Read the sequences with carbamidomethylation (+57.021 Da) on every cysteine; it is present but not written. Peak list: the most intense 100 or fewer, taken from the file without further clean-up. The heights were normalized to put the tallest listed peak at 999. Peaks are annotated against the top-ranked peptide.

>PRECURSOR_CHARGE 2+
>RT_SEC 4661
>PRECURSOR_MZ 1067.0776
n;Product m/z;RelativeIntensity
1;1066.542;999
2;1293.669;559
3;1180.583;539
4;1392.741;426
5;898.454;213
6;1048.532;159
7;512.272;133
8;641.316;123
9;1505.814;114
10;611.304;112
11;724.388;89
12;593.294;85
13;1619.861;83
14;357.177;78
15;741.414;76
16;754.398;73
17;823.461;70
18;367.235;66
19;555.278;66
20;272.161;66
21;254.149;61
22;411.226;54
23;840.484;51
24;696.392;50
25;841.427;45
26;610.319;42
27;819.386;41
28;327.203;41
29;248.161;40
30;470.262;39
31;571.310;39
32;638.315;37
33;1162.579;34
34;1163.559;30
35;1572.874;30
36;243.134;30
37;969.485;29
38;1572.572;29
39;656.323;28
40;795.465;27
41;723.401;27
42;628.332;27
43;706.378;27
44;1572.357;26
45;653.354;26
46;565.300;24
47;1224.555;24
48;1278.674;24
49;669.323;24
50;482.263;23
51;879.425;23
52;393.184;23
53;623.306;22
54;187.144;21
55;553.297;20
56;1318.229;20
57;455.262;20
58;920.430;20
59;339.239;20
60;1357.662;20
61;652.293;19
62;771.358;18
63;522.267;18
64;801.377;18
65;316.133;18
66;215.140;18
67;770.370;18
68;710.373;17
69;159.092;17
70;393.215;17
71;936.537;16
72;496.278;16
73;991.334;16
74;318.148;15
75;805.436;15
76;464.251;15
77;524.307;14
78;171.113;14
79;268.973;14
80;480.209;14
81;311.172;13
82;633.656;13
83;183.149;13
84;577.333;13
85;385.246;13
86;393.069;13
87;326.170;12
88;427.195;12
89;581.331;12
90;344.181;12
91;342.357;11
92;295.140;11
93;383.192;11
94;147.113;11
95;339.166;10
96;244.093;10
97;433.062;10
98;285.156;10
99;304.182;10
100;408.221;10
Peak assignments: 1293.669 (y12), 1180.583 (y11), 1392.741 (y13), 898.454 (y8), 1048.532 (y10-H2O), 512.272 (y4), 641.316 (y5), 1505.814 (y14), 611.304 (b6-NH3), 724.388 (b7-NH3), 1619.861 (y15), 357.177 (int. LEN), 741.414 (b7), 754.398 (y6), 823.461 (b8-NH3), 367.235 (b4-H2O), 555.278 (int. PAGSLE), 272.161 (b3), 254.149 (b3-H2O), 411.226 (y3), 840.484 (b8), 841.427 (y7), 610.319 (b6-H2O), 327.203 (int. NLV), 248.161 (y2), 470.262 (int. LENL), 1162.579 (y11-H2O), 1163.559 (y11-NH3), 243.134 (int. LE), 969.485 (y9), 723.401 (b7-H2O), 628.332 (b6), 623.306 (y5-H2O), 187.144 (int. LT-CO), 215.140 (int. LT), 393.215 (y3-H2O), 936.537 (b9-NH3), 496.278 (b5-H2O), 171.113 (b2), 385.246 (b4), 326.170 (int. TLE-H2O), 344.181 (int. TLE), 147.113 (y1), 339.166 (int. LEN-H2O), 244.093 (int. EN)
Shortlist:
  GLTLENLVLNPAGSLETYTK (almost certain)
Modified residues: none
Elemental formula: C95H157N23O32
Theoretical neutral mass: 2132.1365 Da
Mass error: +1.9 ppm
Share of listed intensity explained: 64%
From protein: Uncharacterized protein (FUT82_00250, A0A0B7H3D7)
Protein positions: 206-225
Neutral mass: 2132.141 Da
Stretches of unproven order: G1-L2, N10-P11

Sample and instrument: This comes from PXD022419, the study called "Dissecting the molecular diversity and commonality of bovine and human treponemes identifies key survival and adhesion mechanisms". Conditions of this sample: organism: Treponema phagedenis; material: cell pellet. The proteins underwent trypsin digestion. The instrument used was Q Exactive.